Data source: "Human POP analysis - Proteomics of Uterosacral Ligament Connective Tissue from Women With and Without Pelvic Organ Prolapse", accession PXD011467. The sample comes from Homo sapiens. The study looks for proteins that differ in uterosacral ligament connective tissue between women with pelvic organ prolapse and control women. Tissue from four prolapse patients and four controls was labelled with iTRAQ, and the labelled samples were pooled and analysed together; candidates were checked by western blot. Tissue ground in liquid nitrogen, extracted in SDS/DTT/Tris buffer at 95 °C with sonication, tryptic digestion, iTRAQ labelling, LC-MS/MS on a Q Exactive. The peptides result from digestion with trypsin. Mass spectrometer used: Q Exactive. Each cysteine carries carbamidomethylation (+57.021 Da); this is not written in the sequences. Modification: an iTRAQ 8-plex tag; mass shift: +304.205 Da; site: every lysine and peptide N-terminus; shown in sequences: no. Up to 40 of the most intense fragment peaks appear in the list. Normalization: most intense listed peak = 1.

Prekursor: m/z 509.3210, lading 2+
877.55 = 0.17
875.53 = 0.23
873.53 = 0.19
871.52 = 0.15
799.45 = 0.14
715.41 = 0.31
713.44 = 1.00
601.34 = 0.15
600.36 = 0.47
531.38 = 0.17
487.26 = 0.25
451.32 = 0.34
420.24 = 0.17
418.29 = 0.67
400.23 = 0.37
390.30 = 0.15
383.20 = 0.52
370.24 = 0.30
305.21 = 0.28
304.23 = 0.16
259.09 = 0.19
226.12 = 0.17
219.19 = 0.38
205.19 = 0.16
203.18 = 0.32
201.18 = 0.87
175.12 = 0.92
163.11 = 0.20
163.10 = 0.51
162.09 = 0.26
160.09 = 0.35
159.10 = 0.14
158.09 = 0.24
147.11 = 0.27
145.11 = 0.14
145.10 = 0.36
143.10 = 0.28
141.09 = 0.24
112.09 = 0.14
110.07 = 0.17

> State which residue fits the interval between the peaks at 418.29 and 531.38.
Subtraction gives 113.09, which matches the residue mass of leucine or isoleucine (L/I) (113.08).

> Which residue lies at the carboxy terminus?
R = arginine.

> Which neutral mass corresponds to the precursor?
The m/z less the proton mass (1.00728), all multiplied by 2, is 1016.627 Da.

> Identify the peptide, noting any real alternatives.
- LLSPGAR 0.95

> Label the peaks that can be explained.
{"Imm-R-NH3": 112.09, "y1-NH3": 158.09, "y1": 175.12, "int PGA": 226.12, "intact tag": 305.21, "y4-NH3": 383.20, "a1": 390.30, "y4": 400.23, "b1": 418.29, "y5": 487.26, "b2": 531.38, "y6": 600.36}

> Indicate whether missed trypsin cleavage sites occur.
No missed sites.

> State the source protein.
Catechol O-methyltransferase (COMT, P21964), residues 129 to 135.

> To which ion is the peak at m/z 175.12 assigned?
Peak at m/z 175.12, assigned y1: the last residue (R), charge 1+.